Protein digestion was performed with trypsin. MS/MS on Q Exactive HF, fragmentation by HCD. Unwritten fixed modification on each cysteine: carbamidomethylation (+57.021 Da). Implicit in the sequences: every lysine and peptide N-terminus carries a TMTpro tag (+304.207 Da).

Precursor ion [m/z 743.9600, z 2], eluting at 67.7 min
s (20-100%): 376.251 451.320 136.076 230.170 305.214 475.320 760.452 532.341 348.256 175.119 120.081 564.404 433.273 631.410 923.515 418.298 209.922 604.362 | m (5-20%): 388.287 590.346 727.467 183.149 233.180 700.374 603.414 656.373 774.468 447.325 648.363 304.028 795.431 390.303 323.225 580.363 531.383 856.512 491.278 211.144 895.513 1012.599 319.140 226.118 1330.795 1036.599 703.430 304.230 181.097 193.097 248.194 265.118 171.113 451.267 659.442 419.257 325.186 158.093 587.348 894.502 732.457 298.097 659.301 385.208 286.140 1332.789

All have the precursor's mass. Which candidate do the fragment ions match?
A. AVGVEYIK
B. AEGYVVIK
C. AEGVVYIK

A, which is AVGVEYIK. Match counts for b and y ions: 12 for A, 5 for B and 7 for C.

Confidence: almost certain
Peak identities:
376.251 → b1
451.320 → y1
136.076 → imm(Y)
305.214 → intact tag
475.320 → b2
760.452 → b5
532.341 → b3
348.256 → a1
564.404 → y2
631.410 → b4
923.515 → b6
727.467 → y3
603.414 → a4
447.325 → a2
856.512 → y4
1012.599 → y6
1036.599 → b7
732.457 → a5
385.208 → internal-VGVE
286.140 → internal-GVE